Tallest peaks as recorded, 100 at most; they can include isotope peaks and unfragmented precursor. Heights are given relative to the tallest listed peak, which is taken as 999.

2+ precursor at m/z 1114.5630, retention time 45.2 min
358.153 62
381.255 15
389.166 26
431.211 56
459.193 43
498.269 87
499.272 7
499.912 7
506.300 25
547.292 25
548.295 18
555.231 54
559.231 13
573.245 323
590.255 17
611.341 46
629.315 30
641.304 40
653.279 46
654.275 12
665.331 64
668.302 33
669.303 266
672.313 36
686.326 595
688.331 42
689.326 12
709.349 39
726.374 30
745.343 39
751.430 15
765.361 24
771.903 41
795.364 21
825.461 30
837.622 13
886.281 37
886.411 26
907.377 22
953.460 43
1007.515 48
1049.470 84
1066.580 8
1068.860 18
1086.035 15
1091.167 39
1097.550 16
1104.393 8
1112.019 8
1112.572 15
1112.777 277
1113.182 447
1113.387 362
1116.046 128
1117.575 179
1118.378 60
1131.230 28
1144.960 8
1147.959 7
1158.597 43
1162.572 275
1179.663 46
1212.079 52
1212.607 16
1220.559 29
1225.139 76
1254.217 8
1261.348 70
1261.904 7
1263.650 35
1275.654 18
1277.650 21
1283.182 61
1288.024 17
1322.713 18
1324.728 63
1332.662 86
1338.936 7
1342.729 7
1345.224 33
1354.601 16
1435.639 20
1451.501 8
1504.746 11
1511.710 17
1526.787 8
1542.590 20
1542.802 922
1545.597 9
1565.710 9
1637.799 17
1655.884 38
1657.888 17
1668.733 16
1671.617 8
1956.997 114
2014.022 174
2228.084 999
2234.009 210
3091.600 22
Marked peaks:
m/z 498.269: y4
m/z 611.341: y5
m/z 726.374: y6
m/z 886.411: y7
m/z 1049.470: y8
m/z 1162.572: y9
m/z 1275.654: y10
m/z 1332.662: y11
m/z 1542.802: y13
m/z 771.903: y13(2+)
m/z 1655.884: y14
m/z 459.193: b4
m/z 573.245: b5
m/z 686.326: b6
m/z 1066.580: b10
m/z 1179.663: b11
m/z 1342.729: b12
m/z 709.349: y6-NH3
m/z 629.315: y10-H2O(2+)
m/z 555.231: b5-H2O
m/z 669.303: b6-NH3
m/z 765.361: b7-H2O
m/z 1324.728: b12-H2O
m/z 358.153: internal GWN
m/z 499.272: y4 isotope
Proposed peptides: {"(cam)-SAGWNIPIGLLYC(cam)DLPEPR": "70%", "other": "30%"}
Measured neutral mass: 2227.111 Da

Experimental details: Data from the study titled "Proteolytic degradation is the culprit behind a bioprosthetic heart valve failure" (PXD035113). In terms of species, the sample is from Homo sapiens. The study asks which factors drive structural valve deterioration of bioprosthetic heart valves fixed with ethylene glycol diglycidyl ether (EGDE) instead of glutaraldehyde. Proteomes of EGDE-treated bioprosthetic valves explanted because of structural valve deterioration were compared with native aortic valves excised for calcific aortic valve disease. The sample was digested using trypsin. What were the spectra measured on? maXis.